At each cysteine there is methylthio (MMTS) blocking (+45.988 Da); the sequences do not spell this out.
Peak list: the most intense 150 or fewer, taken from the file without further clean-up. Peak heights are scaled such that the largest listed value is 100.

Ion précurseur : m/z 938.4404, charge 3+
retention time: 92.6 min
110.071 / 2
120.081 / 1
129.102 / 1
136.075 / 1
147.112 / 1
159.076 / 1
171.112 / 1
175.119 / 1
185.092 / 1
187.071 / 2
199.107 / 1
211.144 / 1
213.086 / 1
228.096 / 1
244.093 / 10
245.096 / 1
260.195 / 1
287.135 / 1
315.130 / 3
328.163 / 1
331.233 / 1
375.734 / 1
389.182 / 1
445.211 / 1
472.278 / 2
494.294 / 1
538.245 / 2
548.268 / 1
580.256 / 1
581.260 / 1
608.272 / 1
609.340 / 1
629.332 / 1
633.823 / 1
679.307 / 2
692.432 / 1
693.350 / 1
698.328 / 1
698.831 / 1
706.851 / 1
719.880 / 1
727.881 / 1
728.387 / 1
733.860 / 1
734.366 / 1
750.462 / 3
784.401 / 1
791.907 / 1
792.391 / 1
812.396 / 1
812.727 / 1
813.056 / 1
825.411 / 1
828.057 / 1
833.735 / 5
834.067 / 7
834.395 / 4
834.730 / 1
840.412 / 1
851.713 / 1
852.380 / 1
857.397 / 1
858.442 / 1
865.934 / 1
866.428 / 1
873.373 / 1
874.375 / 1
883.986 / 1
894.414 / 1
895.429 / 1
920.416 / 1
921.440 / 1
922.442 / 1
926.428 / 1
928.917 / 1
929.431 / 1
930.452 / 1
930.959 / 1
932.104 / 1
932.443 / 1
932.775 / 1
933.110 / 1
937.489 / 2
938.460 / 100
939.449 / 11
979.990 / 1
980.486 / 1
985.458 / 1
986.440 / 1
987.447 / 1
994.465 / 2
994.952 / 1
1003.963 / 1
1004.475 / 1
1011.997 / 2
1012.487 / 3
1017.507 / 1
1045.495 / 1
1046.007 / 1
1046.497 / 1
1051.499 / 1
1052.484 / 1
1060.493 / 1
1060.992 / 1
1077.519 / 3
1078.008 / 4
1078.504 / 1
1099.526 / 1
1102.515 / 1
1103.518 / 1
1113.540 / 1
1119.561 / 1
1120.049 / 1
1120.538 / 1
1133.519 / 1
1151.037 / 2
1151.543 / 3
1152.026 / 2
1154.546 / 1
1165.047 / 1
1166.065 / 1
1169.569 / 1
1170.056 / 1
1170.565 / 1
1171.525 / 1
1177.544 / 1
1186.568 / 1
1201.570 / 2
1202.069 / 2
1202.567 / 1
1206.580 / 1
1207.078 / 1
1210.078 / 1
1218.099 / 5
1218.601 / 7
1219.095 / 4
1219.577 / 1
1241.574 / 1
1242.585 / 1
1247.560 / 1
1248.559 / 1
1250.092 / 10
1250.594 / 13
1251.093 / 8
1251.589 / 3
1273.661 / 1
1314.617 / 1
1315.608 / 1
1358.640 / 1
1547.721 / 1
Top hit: DAGAPTFMYEFEYRPSFVSAM[Oxidation]RPK, high, 99%
Modifications: oxidation on M21
Error: +0.2 ppm
Intensity explained: 30%
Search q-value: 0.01
Neutral mass: 2812.299 Da
Stretches of unproven order: D1-A2, Y13-P23
Peak identities: 120.081 [imm. F] | 129.102 [y1-H2O] | 136.075 [imm. Y] | 147.112 [y1] | 159.076 [a2] | 187.071 [b2] | 244.093 [b3] | 245.096 [b3 13C] | 287.135 [a4] | 315.130 [b4] | 727.881 [y12++] | 728.387 [y12++ 13C] | 792.391 [y13++] | 865.934 [y14++] | 866.428 [y14++ 13C] | 921.440 [y15-H2O++] | 930.452 [y15++] | 930.959 [y15++ 13C] | 979.990 [y16-CH4SO++] | 980.486 [y16-CH4SO++ 13C] | 1011.997 [y16++] | 1077.519 [y17++] | 1151.037 [y18++] | 1151.543 [y18++ 13C] | 1169.569 [y19-CH4SO++] | 1201.570 [y19++] | 1202.069 [y19++ 13C] | 1202.567 [y19++ 13C2] | 1218.099 [y20-CH4SO++] | 1218.601 [y20-CH4SO++ 13C] | 1219.095 [y20-CH4SO++ 13C2] | 1241.574 [y20-NH3++] | 1250.092 [y20++] | 1250.594 [y20++ 13C] | 1251.093 [y20++ 13C2] | 1251.589 [y20++ 13C3] | 1273.661 [y11-H2O]

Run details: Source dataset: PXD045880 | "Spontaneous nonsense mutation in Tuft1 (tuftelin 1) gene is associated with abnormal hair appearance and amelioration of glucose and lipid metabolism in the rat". Taxon: Rattus norvegicus. Conditions of this sample: strain: BXH6 recombinant inbred; material: liver; genotype: wild type. Digestion: trypsin. Acquisition details: instrument Orbitrap Exploris 480, fragmentation HCD.